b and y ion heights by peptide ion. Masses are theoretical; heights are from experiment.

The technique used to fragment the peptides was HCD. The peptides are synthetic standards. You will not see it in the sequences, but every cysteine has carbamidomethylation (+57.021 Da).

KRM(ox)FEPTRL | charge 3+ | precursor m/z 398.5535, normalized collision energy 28
132.102(6) = y(1)
216.623(3) = b(3)++
243.655(157) = y(4)++
285.203(7) = b(2)
288.203(18) = y(2)
290.157(16) = b(4)++
354.679(98) = b(5)++
389.251(91) = y(3)
403.205(5) = b(6)++
432.239(9) = b(3)
486.303(1000) = y(4)
533.279(49) = y(8)++
579.307(11) = b(4)
615.346(41) = y(5)
708.350(18) = b(5)
762.414(14) = y(6)

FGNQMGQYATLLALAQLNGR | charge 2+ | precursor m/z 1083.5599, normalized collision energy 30
175.119(124) = y(1)
205.097(70) = b(2)
232.140(149) = y(2)
319.140(185) = b(3)
346.183(211) = y(3)
447.199(309) = b(4)
459.267(282) = y(4)
578.239(210) = b(5)
587.326(400) = y(5)
635.261(90) = b(6)
658.363(805) = y(6)
763.319(138) = b(7)
771.447(581) = y(7)
842.484(959) = y(8)
926.383(73) = b(8)
955.568(774) = y(9)
997.420(70) = b(9)
1068.652(510) = y(10)
1169.700(780) = y(11)
1240.737(1000) = y(12)
1324.635(31) = b(12)
1403.801(838) = y(13)
1531.859(217) = y(14)
1588.881(816) = y(15)
1719.921(251) = y(16)

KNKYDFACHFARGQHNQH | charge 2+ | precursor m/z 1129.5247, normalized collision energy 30
156.077(144) = y(1)
243.145(106) = b(2)
284.135(60) = y(2)
371.240(83) = b(3)
398.178(298) = y(3)
534.303(82) = b(4)
535.237(261) = y(4)
649.330(655) = b(5)
720.317(126) = y(6)
796.399(123) = b(6)
805.363(172) = y(13)++
862.877(68) = y(14)++
867.436(166) = b(7)
876.418(116) = y(7)
930.939(139) = b(15)++
944.408(142) = y(15)++
947.455(124) = y(8)
987.961(304) = b(16)++
1008.456(314) = y(16)++
1027.467(111) = b(8)
1051.990(1000) = b(17)++
1065.477(224) = y(17)++
1094.524(221) = y(9)
1164.526(128) = b(9)
1231.583(116) = y(10)
1311.594(74) = b(10)
1391.613(90) = y(11)
1462.651(65) = y(12)

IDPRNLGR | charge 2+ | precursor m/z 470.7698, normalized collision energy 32
175.119(11) = y(1)
229.118(2) = b(2)
232.140(2) = y(2)
308.188(4) = y(5)++
345.224(3) = y(3)
356.714(1000) = y(6)++
459.267(13) = y(4)
596.315(1) = b(5)
709.399(1) = b(6)
712.421(1) = y(6)
766.421(4) = b(7)